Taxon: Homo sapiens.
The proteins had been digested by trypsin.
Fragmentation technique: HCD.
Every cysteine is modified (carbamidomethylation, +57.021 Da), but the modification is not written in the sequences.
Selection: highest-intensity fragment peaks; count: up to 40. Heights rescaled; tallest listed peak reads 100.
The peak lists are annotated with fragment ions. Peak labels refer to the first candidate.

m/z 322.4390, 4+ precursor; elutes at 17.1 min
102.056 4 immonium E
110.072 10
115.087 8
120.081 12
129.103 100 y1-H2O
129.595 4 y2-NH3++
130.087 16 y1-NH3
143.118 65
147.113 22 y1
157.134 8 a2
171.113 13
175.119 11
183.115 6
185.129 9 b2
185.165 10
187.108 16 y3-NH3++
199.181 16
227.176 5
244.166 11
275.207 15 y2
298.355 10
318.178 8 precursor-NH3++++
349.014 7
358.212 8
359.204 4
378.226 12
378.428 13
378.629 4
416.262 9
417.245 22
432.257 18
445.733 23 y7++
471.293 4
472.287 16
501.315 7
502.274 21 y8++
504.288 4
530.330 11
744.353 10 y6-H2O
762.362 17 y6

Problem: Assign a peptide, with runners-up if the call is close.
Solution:
1. LAVLKEENDKK (confidence 99%)